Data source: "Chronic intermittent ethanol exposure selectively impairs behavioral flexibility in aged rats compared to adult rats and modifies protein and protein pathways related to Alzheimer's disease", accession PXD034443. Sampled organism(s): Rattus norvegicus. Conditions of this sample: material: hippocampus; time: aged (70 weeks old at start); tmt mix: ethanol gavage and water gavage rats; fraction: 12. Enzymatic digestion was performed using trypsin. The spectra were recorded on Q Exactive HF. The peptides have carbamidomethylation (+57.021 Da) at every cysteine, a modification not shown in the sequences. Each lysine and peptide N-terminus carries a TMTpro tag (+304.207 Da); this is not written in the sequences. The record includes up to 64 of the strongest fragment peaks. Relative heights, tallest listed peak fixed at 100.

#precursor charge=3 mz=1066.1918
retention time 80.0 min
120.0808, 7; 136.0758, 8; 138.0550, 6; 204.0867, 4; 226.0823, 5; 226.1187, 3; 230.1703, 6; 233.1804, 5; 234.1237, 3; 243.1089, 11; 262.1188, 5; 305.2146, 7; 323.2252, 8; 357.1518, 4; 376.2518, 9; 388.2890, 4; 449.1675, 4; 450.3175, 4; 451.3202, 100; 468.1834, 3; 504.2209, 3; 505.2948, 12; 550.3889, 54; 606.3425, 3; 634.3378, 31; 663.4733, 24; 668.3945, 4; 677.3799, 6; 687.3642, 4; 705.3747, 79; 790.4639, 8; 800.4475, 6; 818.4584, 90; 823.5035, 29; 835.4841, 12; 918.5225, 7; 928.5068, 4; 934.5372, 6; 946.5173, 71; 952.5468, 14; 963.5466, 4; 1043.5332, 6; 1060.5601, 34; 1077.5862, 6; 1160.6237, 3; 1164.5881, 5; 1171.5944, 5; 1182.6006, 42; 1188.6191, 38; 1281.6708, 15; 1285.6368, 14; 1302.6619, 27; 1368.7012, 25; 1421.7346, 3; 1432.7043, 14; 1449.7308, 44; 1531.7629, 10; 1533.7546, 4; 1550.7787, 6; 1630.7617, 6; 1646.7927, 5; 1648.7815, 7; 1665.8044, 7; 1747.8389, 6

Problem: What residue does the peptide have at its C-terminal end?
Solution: Lysine (K).

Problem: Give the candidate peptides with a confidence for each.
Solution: AEEALQNQNFTDYSVDDECLVK (0.99)

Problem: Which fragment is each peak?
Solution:
451.3202,y1
550.3889,y2
663.4733,y3
823.5035,y4
952.5468,y5
1182.6006,y7
1281.6708,y8
1368.7012,y9
1531.7629,y10
1646.7927,y11
1747.8389,y12
376.2518,b1
505.2948,b2
634.3378,b3
705.3747,b4
818.4584,b5
946.5173,b6
1060.5601,b7
1188.6191,b8
1302.6619,b9
1449.7308,b10
1550.7787,b11
1665.8044,b12
934.5372,y5-H2O
1164.5881,y7-H2O
687.3642,b4-H2O
800.4475,b5-H2O
928.5068,b6-H2O
1043.5332,b7-NH3
1171.5944,b8-NH3
1285.6368,b9-NH3
1432.7043,b10-NH3
1533.7546,b11-NH3
1648.7815,b12-NH3
606.3425,a3
677.3799,a4
790.4639,a5
918.5225,a6
1160.6237,a8
1421.7346,a10
234.1237,internal NF-CO
243.1089,internal QN
262.1188,internal NF
357.1518,internal NQN
504.2209,internal NQNF
120.0808,immonium F
136.0758,immonium Y
305.2146,intact tag

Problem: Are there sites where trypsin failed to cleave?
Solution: No missed sites.